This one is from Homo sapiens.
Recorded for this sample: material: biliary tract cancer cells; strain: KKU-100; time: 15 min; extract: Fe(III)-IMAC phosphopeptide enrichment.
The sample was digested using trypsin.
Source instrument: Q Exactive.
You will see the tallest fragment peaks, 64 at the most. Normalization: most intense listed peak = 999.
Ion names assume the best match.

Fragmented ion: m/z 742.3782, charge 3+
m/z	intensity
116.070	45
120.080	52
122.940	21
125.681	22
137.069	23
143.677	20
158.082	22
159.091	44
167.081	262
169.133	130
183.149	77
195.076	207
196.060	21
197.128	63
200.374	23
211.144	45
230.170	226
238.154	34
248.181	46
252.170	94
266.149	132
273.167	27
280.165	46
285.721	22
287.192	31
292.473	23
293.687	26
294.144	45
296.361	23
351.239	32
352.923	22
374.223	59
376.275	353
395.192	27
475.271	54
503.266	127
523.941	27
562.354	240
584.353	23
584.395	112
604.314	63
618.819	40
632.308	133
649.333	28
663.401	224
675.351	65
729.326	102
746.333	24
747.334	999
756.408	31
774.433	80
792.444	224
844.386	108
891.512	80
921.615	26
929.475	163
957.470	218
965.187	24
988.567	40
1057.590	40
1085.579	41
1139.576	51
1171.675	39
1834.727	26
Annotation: 376.275 = y1 +K(tmt); 562.354 = y2 +W; 663.401 = y3 +T; 792.444 = y4 +E; 891.512 = y5 +V; 988.567 = y6 +P; 287.192 = b1 +(tmt)-G; 374.223 = b2 +S; 503.266 = b3 +E; 632.308 = b4 +E; 747.334 = b5 +D; 844.386 = b6 +P; 957.470 = b7 +L; 273.167 = y2-NH3 2+; 774.433 = y4-H2O; 1057.590 = y7-H3PO4; 729.326 = b5-H2O; 1139.576 = b9-H3PO4; 475.271 = a3; 604.314 = a4; 929.475 = a7; 169.133 = int(PV-CO); 183.149 = int(PL-CO); 197.128 = int(PV); 211.144 = int(PL); 159.091 = immonium W; 230.170 = whole tag
Match: (tmt)-GSEEDPLLS(ph)PVETWK(tmt)
Certainty: confident, 99%
Also possible: n/a
Modifications: a TMT 6/10/11-plex tag on the N-terminus, phosphorylation on S9 and a TMT 6/10/11-plex tag on K15
Elemental formula: C91[13C]8H156N19[15N]2O34P
Calculated monoisotopic mass: 2224.1070 Da
Error: +2.6 ppm
Share of listed intensity explained: 69%
Cleavages seen: 13 of 14
Organism: Homo sapiens
Measured neutral mass: 2224.113 Da
Order not shown by the fragments: L8-S9